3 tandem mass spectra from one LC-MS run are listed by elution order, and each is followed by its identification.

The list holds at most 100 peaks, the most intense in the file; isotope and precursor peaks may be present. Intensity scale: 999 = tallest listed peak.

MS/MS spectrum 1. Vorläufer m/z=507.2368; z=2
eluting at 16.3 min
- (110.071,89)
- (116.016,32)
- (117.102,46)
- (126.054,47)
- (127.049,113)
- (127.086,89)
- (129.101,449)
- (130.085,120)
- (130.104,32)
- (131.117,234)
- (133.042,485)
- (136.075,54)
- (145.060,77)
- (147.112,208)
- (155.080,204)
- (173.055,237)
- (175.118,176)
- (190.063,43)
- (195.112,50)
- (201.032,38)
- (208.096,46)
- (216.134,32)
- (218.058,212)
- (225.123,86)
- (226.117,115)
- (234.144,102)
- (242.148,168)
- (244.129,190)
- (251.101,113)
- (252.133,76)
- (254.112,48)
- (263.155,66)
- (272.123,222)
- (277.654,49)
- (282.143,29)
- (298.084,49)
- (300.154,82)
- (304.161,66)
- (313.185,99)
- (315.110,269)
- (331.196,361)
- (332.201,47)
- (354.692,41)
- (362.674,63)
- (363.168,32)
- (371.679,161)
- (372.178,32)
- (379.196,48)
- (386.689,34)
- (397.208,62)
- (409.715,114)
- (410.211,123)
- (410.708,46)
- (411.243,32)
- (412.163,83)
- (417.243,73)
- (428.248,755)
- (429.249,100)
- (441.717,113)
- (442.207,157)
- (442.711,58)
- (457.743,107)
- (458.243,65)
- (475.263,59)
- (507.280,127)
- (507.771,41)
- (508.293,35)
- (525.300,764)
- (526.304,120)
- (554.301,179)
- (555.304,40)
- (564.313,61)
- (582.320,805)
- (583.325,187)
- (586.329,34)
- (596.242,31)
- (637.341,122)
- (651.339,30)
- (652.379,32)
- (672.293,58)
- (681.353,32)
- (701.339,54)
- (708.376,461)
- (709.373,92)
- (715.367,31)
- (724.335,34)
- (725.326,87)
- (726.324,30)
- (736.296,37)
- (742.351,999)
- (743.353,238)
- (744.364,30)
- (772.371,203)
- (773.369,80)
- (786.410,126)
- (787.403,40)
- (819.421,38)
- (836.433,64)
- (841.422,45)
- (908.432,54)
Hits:
#1 DGVC[Carbamidomethyl]GPPPSK (99%)
Explained peaks: 147.112 y1; 234.144 y2; 331.196 y3; 428.248 y4; 525.300 y5; 263.155 y5^2; 582.320 y6; 742.351 y7; 371.679 y7^2; 841.422 y8; 173.055 b2; 272.123 b3; 129.101 y1-18; 130.085 y1-17; 216.134 y2-18; 313.185 y3-18; 564.313 y6-18; 724.335 y7-18; 725.326 y7-17; 362.674 y7-18^2; 363.168 y7-17^2; 254.112 b3-18; 145.060 a2; 244.129 a3; 127.086 internal GP-28; 155.080 internal GP; 190.063 internal C[Carbamidomethyl]G-28; 195.112 internal PP; 218.058 internal C[Carbamidomethyl]G; 252.133 internal GPP; 282.143 internal PPS; 315.110 internal C[Carbamidomethyl]GP; 379.196 internal PPPS; 412.163 internal C[Carbamidomethyl]GPP; 133.042 C(cam) immonium; 130.104 y1-18 M+1; 332.201 y3 M+1; 372.178 y7^2 M+1; 429.249 y4 M+1; 526.304 y5 M+1; 583.325 y6 M+1; 726.324 y7-17 M+1; 743.353 y7 M+1
Probably co-isolated: LQAM[Oxidation]HLER (2+), giving 175.118 y1; 242.148 b2; 304.161 y2; 417.243 y3; 554.301 y4; 701.339 y5; 772.371 y6

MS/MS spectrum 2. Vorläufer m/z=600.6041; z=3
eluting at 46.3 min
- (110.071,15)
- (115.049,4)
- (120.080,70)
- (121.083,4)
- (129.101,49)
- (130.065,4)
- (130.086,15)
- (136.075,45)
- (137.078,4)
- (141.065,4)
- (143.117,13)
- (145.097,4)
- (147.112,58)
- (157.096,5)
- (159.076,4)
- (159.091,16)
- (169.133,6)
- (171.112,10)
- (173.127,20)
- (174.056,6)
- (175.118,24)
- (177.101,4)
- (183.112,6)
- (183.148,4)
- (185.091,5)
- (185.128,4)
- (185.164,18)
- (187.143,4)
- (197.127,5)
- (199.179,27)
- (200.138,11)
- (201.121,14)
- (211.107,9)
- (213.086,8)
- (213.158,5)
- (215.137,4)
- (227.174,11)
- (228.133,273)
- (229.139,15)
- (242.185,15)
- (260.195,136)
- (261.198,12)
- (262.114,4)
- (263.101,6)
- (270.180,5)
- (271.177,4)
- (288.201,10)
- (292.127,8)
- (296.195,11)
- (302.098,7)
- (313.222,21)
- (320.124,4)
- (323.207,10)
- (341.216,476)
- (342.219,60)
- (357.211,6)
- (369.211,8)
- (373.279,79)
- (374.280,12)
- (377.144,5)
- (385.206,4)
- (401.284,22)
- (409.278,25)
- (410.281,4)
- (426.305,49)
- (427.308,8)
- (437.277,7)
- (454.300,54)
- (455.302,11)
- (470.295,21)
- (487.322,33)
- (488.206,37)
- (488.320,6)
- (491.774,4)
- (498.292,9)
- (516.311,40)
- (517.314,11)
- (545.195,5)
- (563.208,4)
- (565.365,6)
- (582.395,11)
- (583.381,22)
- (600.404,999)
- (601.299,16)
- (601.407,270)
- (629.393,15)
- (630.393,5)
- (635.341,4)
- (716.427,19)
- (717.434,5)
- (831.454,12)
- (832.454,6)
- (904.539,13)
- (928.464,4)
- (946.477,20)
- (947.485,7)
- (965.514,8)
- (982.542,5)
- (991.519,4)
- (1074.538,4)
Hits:
#1 GGFDGEYQDDSLDLLR (90%)
Explained peaks: 175.118 y1; 288.201 y2; 401.284 y3; 516.311 y4; 629.393 y5; 716.427 y6; 831.454 y7; 946.477 y8; 1074.538 y9; 115.049 b2; 262.114 b3; 377.144 b4; 563.208 b6; 271.177 y2-17; 928.464 y8-18; 545.195 b6-18; 120.080 F immonium; 136.075 Y immonium; 121.083 F immonium M+1; 137.078 Y immonium M+1; 517.314 y4 M+1; 630.393 y5 M+1; 717.434 y6 M+1; 832.454 y7 M+1; 947.485 y8 M+1

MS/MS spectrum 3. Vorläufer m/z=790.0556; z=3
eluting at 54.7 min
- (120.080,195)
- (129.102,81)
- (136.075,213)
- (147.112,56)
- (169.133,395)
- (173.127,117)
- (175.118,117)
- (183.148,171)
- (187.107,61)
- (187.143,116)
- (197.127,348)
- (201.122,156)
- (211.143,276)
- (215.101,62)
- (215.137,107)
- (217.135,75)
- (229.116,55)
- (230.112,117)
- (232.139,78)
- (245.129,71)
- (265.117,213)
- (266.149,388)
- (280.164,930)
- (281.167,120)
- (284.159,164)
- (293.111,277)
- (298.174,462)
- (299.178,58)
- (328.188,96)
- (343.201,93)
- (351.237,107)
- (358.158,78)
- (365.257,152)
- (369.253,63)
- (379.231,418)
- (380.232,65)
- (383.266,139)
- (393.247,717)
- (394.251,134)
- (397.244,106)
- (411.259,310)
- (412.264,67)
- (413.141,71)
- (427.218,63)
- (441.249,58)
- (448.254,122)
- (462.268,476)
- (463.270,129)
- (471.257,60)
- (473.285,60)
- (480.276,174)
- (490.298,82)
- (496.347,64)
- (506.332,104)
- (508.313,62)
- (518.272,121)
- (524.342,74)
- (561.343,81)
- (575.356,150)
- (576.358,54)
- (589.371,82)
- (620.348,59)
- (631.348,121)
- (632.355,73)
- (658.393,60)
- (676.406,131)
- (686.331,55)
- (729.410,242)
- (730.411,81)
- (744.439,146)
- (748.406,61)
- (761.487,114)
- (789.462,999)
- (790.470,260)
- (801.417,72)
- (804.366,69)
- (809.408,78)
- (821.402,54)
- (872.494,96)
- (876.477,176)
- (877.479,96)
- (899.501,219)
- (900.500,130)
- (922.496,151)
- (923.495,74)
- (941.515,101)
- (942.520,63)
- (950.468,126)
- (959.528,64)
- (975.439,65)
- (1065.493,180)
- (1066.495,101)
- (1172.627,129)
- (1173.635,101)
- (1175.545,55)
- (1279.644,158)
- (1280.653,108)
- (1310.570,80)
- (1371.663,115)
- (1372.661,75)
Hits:
#1 [Gln->pyro-Glu]-QGVLHLLQSVNMDSDQFQLGR (99%)
Explained peaks: 175.118 y1; 232.139 y2; 473.285 y4; 620.348 y5; 748.406 y6; 950.468 y8; 1065.493 y9; 1310.570 y11; 518.272 b5; 631.348 b6; 744.439 b7; 872.494 b8; 959.528 b9; 480.276 b9^2; 1172.627 b11; 804.366 y14-17^2; 941.515 b9-18; 471.257 b9-18^2; 120.080 F immonium; 632.355 b6 M+1; 942.520 b9-18 M+1; 1066.495 y9 M+1; 1173.635 b11 M+1

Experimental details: This one is from Homo sapiens. RIPA lysis, anti-FLAG M2 bead immunoprecipitation, FASP trypsin digestion; nanoLC (C18, 60 min gradient) on Orbitrap Exploris 480 with FAIMS (-40/-60 V), DDA HCD, label-free. Recorded for this sample: strain: A549; material: cell lysate immunoprecipitate; extract: anti-FLAG immunoprecipitation. The enzyme used for digestion was trypsin. Spectra were recorded on Orbitrap Exploris 480 using HCD fragmentation.